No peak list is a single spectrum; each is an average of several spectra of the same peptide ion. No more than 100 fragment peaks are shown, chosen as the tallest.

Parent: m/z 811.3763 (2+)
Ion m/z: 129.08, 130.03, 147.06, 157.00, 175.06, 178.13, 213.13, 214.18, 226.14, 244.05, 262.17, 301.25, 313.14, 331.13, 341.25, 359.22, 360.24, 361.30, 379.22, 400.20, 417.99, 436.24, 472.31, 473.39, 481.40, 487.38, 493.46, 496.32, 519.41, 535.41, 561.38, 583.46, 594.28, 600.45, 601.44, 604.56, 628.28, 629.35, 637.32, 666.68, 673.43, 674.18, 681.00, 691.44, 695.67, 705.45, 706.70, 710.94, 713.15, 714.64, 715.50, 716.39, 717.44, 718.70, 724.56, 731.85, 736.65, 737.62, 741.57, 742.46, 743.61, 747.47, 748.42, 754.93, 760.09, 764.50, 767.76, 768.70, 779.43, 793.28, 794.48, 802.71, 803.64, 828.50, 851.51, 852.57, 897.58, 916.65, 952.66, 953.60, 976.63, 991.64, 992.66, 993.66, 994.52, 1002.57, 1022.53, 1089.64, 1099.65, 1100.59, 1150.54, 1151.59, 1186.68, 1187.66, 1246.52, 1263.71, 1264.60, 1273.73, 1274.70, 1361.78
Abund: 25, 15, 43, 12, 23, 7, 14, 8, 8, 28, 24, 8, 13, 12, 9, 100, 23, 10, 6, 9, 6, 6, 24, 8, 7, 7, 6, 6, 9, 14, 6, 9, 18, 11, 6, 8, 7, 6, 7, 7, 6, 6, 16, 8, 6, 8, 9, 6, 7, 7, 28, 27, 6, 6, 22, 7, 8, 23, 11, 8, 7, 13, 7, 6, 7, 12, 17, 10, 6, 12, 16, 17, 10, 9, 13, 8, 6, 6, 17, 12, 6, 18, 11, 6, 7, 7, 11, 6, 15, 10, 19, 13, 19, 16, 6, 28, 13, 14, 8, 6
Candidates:
* SSSSSSFTNHQLPDK	99%
PTMs: none
Calculated monoisotopic mass: 1620.7380 Da
Matched intensity: 48%
Residues the ladder does not order: N9-H10, P13-K15
Ion assignments: 359.22 = y3; 472.31 = y4; 600.45 = y5; 851.51 = y7; 952.66 = y8; 1099.65 = y9; 1186.68 = y10; 1273.73 = y11; 637.32 = y11²⁺; 724.56 = y13²⁺; 175.06 = b2; 436.24 = b5; 1022.53 = b10; 1150.54 = b11; 1263.71 = b12; 129.08 = y1-H2O; 341.25 = y3-H2O; 331.13 = b4-H2O; 1246.52 = b12-NH3; 994.52 = a10; 147.06 = a2 or y1; 262.17 = b3 or y2; 681.00 = y12²⁺ or b13²⁺; 802.71 = prec-H2O²⁺; 360.24 = y3 M+1; 473.39 = y4 M+1; 852.57 = y7 M+1; 953.60 = y8 M+1; 1100.59 = y9 M+1; 1151.59 = b11 M+1; 1187.66 = y10 M+1; 1264.60 = b12 M+1; 1274.70 = y11 M+1

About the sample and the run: Organism: Zea mays. Fragment ions were generated by HCD. MS2 resolution: low (0.5 m/z tolerance).